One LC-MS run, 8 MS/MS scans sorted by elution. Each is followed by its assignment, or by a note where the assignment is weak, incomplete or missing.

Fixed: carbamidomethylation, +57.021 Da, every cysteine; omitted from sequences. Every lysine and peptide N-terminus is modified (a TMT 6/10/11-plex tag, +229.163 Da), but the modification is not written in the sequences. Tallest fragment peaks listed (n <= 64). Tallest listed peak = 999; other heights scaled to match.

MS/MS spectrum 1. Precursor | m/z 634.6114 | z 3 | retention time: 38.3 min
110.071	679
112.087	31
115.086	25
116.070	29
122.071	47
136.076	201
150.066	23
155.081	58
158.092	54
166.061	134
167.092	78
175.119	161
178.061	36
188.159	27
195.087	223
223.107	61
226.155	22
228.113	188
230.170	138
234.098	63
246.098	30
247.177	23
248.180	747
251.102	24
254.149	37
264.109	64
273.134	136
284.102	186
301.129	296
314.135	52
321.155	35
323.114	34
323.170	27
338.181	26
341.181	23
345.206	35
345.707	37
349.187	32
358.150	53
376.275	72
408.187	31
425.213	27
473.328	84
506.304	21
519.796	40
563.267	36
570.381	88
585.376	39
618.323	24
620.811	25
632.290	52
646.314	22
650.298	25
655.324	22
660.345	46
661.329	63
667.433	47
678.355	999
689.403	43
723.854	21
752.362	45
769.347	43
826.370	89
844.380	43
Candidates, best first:
1) YHGHSMS(+79.97)DPGVSYR - 45%
2) YHGHS(+79.97)MSDPGVSYR - 30%
3) Y(+79.97)HGHSMSDPGVSYR - 15%
Observed mass: 1900.812 Da
Assigned peaks (first sequence):
H immonium 110.071
R-NH3 immonium 112.087
Y immonium 136.076
y1-NH3 158.092
y1 175.119
whole tag 230.170
internal PGV 254.149
y2-NH3 321.155
y2 338.181
internal PGVS 341.181
y3-NH3 408.187
y3 425.213
y6-H2O 660.345
y6-NH3 661.329
y6 678.355

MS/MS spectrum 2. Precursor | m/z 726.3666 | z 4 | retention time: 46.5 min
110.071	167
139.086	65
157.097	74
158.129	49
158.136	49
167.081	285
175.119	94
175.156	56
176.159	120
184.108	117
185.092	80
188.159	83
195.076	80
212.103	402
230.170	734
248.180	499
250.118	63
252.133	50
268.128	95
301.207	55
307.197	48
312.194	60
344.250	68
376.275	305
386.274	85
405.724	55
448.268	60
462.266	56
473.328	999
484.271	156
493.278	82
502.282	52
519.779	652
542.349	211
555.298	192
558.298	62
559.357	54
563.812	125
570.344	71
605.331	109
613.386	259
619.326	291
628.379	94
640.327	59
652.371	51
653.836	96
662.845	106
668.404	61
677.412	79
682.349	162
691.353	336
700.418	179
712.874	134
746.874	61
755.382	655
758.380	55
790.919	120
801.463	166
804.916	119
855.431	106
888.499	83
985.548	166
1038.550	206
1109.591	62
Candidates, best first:
1) REHASIDAQSGAGVPNPSTSAS(+79.97)PK - 99%
Modified residues: phosphorylation on S22
Matched intensity: 73%
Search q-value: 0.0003
Protein: NAD-dependent protein deacetylase sirtuin-2 (SIRT2, Q8IXJ6)
Residues: 347-370
Species: Homo sapiens
Observed mass: 2901.437 Da
Residues the ladder does not order: E2-H3, A4-S5, A12-G13, P15-A21
Assigned peaks:
H immonium 110.071
internal GV 157.097
internal PS-H2O 167.081
internal PN-CO 184.108
internal PS 185.092
internal PN 212.103
whole tag 230.170
y4-H3PO4²⁺ 307.197
y1 376.275
b1 386.274
b5²⁺ 405.724
b6²⁺ 462.266
y2 473.328
y8-H3PO4²⁺ 493.278
b7²⁺ 519.779
y3-H3PO4 542.349
b8²⁺ 555.298
y4-H3PO4 613.386
b9²⁺ 619.326
y3 640.327
b3 652.371
b10-H2O²⁺ 653.836
b10²⁺ 662.845
b11-H2O²⁺ 682.349
b11²⁺ 691.353
y5-H3PO4 700.418
b13-NH3²⁺ 746.874
b13²⁺ 755.382
y6-H3PO4 801.463
b14²⁺ 804.916
y7-H3PO4 888.499
y8-H3PO4 985.548
b7 1038.550
b8 1109.591

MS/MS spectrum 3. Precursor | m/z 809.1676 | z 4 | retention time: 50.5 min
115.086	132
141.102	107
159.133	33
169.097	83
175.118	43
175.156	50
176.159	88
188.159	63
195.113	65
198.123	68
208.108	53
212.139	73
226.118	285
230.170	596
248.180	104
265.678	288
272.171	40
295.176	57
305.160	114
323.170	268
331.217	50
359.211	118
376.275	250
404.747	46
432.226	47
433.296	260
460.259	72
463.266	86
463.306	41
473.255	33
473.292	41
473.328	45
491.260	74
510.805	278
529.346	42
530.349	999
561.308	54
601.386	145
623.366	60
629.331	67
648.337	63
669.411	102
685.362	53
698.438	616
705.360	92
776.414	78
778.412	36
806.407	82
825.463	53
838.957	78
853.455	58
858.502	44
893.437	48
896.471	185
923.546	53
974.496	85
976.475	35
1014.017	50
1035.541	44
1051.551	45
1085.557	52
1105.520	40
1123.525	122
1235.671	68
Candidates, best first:
1) ETTSGTSTEPVKNS(+79.97)SPAPPQPAPGK isolated at M+1 - 90%
Modified residues: phosphorylation on S14
Matched intensity: 70%
Observed mass: 3232.641 Da (M+1 peak)
Residues the ladder does not order: T8-E9, P10-K12, N13-A17, P19-Q20
Assigned peaks:
internal PA-CO 141.102
internal PA 169.097
internal PP 195.113
internal PQ-CO 198.123
internal PQ 226.118
whole tag 230.170
y3²⁺ 265.678
internal PPQ 323.170
a1 331.217
b1 359.211
y1 376.275
y2 433.296
b2 460.259
internal PAPPQ 491.260
y8²⁺ 510.805
y3 530.349
b3 561.308
y4 601.386
b4 648.337
y5 698.438
b5 705.360
a6 778.412
b6 806.407
b12²⁺ 838.957
b7 893.437
y7 923.546
b8-H2O 976.475
b9-H2O 1105.520
b9 1123.525

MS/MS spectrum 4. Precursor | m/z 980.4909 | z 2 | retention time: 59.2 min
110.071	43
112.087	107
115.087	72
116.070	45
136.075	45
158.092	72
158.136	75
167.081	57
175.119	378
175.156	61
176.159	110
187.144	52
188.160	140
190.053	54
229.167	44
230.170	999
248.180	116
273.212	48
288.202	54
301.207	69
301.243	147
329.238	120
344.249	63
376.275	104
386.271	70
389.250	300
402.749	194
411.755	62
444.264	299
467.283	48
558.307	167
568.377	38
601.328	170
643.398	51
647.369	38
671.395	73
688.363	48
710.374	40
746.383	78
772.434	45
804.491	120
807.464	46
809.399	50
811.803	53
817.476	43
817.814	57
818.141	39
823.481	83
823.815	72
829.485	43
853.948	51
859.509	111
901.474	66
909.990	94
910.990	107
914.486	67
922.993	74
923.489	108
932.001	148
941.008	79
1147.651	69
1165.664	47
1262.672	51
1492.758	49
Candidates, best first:
1) VDNLTYRT(+79.97)SPDTLR - 50%
2) VDNLTYRTS(+79.97)PDTLR - 25%
3) VDNLTY(+79.97)RTSPDTLR - 15%
4) VDNLT(+79.97)YRTSPDTLR - 5%
Protein: Serine/arginine-rich splicing factor 2 (SRSF2, Q01130)
Residues: 18-31
Species: Homo sapiens
Observed mass: 1958.967 Da
Assigned peaks (first sequence):
R-NH3 immonium 112.087
Y immonium 136.075
y1-NH3 158.092
y1 175.119
whole tag 230.170
y2 288.202
a1 301.243
b1 329.238
y3 389.250
b2 444.264
b3 558.307
y5 601.328
a4 643.398
b4 671.395
y6 688.363
b5 772.434

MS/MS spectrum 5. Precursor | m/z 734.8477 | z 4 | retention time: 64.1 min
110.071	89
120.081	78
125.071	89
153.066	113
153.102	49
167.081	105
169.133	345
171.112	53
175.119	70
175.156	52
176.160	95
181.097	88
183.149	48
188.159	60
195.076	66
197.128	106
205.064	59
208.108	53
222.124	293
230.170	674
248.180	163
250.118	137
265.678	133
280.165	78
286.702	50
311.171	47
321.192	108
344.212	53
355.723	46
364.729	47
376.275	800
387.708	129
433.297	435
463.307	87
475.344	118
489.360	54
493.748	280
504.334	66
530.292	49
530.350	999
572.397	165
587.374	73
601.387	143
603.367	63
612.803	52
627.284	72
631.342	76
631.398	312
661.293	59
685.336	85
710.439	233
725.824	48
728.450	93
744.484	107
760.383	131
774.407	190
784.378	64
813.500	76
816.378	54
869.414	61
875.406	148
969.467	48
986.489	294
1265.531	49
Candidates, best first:
1) SRWDET(+79.97)PASQM(+15.99)GGST(+79.97)PVLTPGK - 50%
2) SRWDET(+79.97)PAS(+79.97)QM(+15.99)GGSTPVLTPGK - 25%
3) SRWDET(+79.97)PASQM(+15.99)GGS(+79.97)TPVLTPGK - 15%
Protein: Splicing factor 3B subunit 1 (SF3B1, O75533)
Residues: 336-357
Species: Homo sapiens
Observed mass: 2935.362 Da
Assigned peaks (first sequence):
internal PV-CO 169.133
internal PV 197.128
internal M(+15.99)G 205.064
whole tag 230.170
y3²⁺ 265.678
b3-H2O²⁺ 321.192
y1 376.275
b4²⁺ 387.708
y2 433.297
b6-H3PO4²⁺ 493.748
y3 530.350
y4 631.398
b9-H2O²⁺ 661.293
b10-H3PO4²⁺ 685.336
y5 744.484
b4 774.407
b6-H3PO4 986.489

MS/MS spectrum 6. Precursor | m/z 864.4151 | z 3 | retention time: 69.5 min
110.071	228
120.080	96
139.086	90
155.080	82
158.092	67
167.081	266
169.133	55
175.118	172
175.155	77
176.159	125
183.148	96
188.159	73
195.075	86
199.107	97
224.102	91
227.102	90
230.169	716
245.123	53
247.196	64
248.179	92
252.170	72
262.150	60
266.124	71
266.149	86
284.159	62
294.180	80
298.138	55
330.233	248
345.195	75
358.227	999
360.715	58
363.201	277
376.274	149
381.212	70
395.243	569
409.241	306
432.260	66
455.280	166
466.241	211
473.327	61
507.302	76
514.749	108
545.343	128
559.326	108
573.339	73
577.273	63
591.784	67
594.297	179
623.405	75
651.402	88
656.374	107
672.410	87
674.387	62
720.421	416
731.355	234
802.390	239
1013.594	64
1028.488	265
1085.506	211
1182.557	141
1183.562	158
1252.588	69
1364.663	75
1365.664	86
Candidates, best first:
1) QPPVS(+79.97)PLTLS(+79.97)PGPEAHQGFSR - 90%
2) QPPVS(+79.97)PLT(+79.97)LSPGPEAHQGFSR - 10%
Modified residues: phosphorylation on S5 and phosphorylation on S10
Matched intensity: 61%
Protein: CREB-regulated transcription coactivator 3 (CRTC3, Q6UUV7)
Residues: 387-407
Species: Homo sapiens
Observed mass: 2590.223 Da
Residues the ladder does not order: P3-V4, S5-S10, P13-E14, G18-F19
Assigned peaks (first sequence):
H immonium 110.071
F immonium 120.080
internal PG 155.080
y1-NH3 158.092
y1 175.118
internal PE-CO 199.107
internal PE 227.102
whole tag 230.169
y2-NH3 245.123
y2 262.150
internal HQ 266.124
internal PPV 294.180
internal PEA 298.138
a1 330.233
b1 358.227
b2 455.280
y4 466.241
y9²⁺ 514.749
y5-NH3 577.273
y11²⁺ 591.784
y5 594.297
a4 623.405
b4 651.402
b5-H3PO4 720.421
y6 731.355
y7 802.390
y9 1028.488
y10 1085.506
y11 1182.557
y11+i 1183.562
y13-H3PO4 1364.663
y13-H3PO4+i 1365.664

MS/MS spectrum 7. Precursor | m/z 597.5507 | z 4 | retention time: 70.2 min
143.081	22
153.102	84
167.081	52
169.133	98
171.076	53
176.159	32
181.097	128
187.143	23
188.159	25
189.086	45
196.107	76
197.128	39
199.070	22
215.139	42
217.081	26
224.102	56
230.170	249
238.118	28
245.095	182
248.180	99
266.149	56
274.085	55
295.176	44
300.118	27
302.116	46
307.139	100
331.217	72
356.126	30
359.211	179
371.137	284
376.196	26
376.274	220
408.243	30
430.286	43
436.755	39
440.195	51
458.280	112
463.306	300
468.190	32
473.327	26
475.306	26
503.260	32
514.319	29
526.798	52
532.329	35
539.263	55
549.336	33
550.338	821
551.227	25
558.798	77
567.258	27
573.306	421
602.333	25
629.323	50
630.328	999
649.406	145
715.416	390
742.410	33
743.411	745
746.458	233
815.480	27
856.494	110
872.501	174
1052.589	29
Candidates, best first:
1) EVDGLLTSEPM(+15.99)GS(+79.97)PVSSK - 99%
Modified residues: oxidation on M11 and phosphorylation on S13
Matched intensity: 78%
Protein: Ataxin-2-like protein (ATXN2L, Q8WWM7)
Residues: 582-599
Species: Homo sapiens
Observed mass: 2386.174 Da
Residues the ladder does not order: T7-S13
Assigned peaks:
internal PV-CO 169.133
internal TS-H2O 171.076
internal LT-CO 187.143
internal TS 189.086
internal PV 197.128
internal SE-H2O 199.070
internal LT 215.139
internal SE 217.081
whole tag 230.170
internal PM(+15.99) 245.095
internal PM(+15.99)G 302.116
a1 331.217
b1 359.211
y1 376.274
y6-H3PO4²⁺ 408.243
a2 430.286
y7-H3PO4²⁺ 436.755
b2 458.280
y2 463.306
y3-H2O 532.329
y3 550.338
y9-H3PO4²⁺ 558.798
b3 573.306
a4 602.333
b4 630.328
y4 649.406
a5 715.416
b5 743.411
y5 746.458
y6-H3PO4 815.480
b6 856.494
y7-H3PO4 872.501

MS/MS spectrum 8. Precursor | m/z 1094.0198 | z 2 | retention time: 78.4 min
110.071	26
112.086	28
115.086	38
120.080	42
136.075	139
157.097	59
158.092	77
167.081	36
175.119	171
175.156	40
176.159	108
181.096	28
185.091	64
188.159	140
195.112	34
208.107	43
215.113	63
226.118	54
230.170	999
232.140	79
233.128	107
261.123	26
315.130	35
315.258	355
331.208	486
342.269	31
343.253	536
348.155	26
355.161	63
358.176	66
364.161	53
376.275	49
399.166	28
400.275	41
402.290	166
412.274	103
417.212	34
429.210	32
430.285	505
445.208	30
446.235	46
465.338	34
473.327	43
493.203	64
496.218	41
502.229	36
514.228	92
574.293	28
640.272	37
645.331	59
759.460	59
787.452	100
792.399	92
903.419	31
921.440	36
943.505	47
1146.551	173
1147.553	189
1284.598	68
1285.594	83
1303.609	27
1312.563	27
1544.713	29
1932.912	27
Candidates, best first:
1) LSPPYSS(+79.97)PQEFAQDVGR - 80%
2) LSPPYS(+79.97)SPQEFAQDVGR - 15%
Protein: Transcription intermediary factor 1-beta (TRIM28, Q13263)
Residues: 751-767
Species: Homo sapiens
Observed mass: 2186.025 Da
Assigned peaks (first sequence):
R-NH3 immonium 112.086
F immonium 120.080
Y immonium 136.075
internal VG 157.097
y1-NH3 158.092
internal SP-H2O 167.081
y1 175.119
internal SP 185.091
internal PP 195.112
y2-NH3 215.113
internal PQ 226.118
whole tag 230.170
y2 232.140
internal PY-CO 233.128
internal PY 261.123
internal AQD 315.130
a1 315.258
y3 331.208
b1 343.253
internal PYS 348.155
internal PQE 355.161
internal PPY 358.176
a2 402.290
b2-H2O 412.274
y4-NH3 429.210
b2 430.285
internal SPPY 445.208
y4 446.235
internal PQEF 502.229
y5 574.293
y6 645.331
a5 759.460
b5 787.452
y7 792.399
y8 921.440
b7-H3PO4 943.505
y10 1146.551
y10+i 1147.553

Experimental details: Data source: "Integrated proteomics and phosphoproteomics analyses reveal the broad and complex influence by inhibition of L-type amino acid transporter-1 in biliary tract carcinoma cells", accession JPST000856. The sample was sourced from Homo sapiens. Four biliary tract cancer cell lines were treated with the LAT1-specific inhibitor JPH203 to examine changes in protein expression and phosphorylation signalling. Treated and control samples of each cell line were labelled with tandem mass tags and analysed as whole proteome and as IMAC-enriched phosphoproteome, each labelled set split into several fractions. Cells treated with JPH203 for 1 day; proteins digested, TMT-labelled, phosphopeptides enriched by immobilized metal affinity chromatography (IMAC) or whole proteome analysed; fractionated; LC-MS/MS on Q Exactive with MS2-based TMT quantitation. Sample details: strain: KKU-100; material: biliary tract cancer cells; extract: IMAC phosphopeptide enrichment. Protease: trypsin. The spectra were recorded on Q Exactive.